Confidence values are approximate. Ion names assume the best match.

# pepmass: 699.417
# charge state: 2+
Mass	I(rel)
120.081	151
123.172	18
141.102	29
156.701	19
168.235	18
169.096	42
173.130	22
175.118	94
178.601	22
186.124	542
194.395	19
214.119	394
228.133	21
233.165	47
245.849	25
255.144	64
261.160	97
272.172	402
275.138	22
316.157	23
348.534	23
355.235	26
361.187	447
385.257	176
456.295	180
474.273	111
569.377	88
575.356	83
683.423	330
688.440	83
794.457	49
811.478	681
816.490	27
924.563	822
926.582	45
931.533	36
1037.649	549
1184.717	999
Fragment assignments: imm(F) at 120.081; y1 at 175.118; a2 at 186.124; b2 at 214.119; internal-NL at 228.133; internal-FL-CO at 233.165; y2-NH3 at 255.144; internal-FL at 261.160; y2 at 272.172; internal-LLQ at 355.235; b3 at 361.187; y3 at 385.257; y4 at 456.295; b4 at 474.273; y5 at 569.377; y6 at 683.423; y7-NH3 at 794.457; y7 at 811.478; y8 at 924.563; y9 at 1037.649; y10 at 1184.717
Best match: NVFLLQNLALPR
Est. probability: 99%
Also possible: none in contention
Mods: none; Chemical formula: C65H108N18O16; Theoretical neutral mass: 1396.8191 Da; Share of listed intensity explained: 92%; Cleavages seen: 10 of 11; Protein match: WW domain-containing oxidoreductase (LOC113497306, A0A7E5VW91); Protein positions: 265-276; Precursor neutral mass: 1396.819 Da

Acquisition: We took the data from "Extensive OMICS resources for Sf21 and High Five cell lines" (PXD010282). The study's record names Spodoptera frugiperda and Trichoplusia ni. Sample conditions: strain: High Five; material: cells; extract: tryptic peptides, high pH reversed-phase prefractionated; method: MaxQuant Andromeda peak list, HCD FTMS. The protease here was trypsin. Where isotope peaks gave a fragment's charge, it was converted to its singly charged m/z.